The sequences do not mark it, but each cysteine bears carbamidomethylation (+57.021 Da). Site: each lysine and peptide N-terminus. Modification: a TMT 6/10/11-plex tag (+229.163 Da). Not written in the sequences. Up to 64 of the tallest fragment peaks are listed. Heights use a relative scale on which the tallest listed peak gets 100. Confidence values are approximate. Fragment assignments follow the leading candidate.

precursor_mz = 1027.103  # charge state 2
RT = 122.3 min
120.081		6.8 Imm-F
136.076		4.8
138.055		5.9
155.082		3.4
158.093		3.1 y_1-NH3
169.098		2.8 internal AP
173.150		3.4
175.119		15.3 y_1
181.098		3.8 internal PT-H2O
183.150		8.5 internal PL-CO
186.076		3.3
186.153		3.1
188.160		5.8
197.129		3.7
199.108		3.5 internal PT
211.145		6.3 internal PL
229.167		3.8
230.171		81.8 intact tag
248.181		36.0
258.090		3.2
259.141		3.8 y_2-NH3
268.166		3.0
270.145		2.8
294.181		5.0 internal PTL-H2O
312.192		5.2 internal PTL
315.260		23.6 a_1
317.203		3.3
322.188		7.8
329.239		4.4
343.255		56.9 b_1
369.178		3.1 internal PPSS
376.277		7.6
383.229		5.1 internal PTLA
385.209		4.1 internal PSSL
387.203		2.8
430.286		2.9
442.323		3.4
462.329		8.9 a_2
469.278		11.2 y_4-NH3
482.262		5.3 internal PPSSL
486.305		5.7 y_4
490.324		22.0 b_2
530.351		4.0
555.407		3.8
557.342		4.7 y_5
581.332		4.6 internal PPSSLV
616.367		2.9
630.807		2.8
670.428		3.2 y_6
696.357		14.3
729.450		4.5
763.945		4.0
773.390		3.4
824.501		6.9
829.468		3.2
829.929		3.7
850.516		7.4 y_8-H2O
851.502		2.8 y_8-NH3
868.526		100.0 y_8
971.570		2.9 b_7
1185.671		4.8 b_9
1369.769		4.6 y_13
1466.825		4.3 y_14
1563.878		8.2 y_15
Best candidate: LFPPSSLVDPTLAPLTR
Reliability: 99%
Formula: C93[13C]4H158N21[15N]O26
Matched intensity: 72%
Backbone bonds with an ion: 10 of 16
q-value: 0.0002
Protein's organism: Mus musculus
Neutral mass: 2052.191 Da
Order not fixed by the main ion series: S5-L7, V8-D9, P10-T11, P14-T16

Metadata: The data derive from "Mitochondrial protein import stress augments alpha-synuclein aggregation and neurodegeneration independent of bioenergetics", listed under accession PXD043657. Organism(s): Mus musculus. Conditions of this sample: material: spinal cord, Triton X-100 insoluble fraction; extract: 0.5% Triton X-100 insoluble fraction. Enzymatic digestion was performed using trypsin. Measured on Orbitrap Fusion Lumos.